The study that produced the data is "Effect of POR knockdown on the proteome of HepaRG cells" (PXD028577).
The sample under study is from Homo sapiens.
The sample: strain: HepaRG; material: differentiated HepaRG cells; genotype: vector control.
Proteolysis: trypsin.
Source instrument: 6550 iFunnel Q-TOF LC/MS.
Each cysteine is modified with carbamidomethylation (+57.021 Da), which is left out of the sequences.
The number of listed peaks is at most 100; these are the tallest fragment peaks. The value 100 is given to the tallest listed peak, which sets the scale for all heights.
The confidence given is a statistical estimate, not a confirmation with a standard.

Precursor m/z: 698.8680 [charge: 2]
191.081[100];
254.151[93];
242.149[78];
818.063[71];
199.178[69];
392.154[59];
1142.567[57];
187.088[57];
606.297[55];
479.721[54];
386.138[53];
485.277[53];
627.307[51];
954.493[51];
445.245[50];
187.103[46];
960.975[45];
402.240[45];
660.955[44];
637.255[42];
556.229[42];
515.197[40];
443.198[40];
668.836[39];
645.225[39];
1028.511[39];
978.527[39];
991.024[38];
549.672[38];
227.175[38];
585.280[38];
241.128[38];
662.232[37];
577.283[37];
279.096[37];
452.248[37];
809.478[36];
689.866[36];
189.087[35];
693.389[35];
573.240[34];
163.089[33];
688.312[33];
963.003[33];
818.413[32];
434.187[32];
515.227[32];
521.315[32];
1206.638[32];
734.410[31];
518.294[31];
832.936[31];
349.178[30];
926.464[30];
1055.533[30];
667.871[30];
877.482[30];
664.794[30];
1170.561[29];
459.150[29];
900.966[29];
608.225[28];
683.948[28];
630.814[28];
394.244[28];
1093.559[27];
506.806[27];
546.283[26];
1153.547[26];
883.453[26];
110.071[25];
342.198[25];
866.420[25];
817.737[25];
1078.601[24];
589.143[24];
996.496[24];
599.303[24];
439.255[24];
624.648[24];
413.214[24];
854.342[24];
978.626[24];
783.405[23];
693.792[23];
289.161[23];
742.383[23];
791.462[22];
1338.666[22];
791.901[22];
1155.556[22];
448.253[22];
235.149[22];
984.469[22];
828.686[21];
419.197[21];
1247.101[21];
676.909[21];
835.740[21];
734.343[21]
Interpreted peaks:
  289.161 y2
  402.240 y3
  877.482 y7
  439.255 y7(2+)
  978.527 y8
  1093.559 y9
  1206.638 y10
  191.081 b1
  419.197 b3
  163.089 a1
  689.866 prec-H2O(2+)
Top hit: (+43.01)-FIDTSQFILNR
Posterior probability: 40%
Precursor neutral mass: 1395.721 Da